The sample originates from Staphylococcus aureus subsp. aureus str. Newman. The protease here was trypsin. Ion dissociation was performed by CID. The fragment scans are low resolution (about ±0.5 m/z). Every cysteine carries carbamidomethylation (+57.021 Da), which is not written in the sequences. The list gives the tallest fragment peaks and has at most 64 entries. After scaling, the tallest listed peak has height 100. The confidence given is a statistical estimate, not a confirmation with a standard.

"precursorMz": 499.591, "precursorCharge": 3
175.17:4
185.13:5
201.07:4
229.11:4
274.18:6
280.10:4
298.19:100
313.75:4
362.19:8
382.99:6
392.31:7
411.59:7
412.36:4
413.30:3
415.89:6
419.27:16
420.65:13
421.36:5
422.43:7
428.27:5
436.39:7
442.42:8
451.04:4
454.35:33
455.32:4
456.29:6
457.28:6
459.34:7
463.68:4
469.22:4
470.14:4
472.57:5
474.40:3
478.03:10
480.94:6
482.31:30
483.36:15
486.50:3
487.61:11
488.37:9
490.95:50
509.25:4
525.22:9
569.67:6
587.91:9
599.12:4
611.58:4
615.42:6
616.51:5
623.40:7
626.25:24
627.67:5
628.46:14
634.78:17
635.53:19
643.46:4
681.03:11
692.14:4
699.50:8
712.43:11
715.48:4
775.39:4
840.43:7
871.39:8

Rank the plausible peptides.
VEYK(+8.01)DEVTAGNGAK(+8.01) (prob. 99%)

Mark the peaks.
201.07 (a2), 229.11 (b2), 454.35 (y5), 455.32 (y5 iso1), 525.22 (y6), 626.25 (y7 or b5-17), 634.78 (y12^2), 699.50 (y13^2), 871.39 (b7)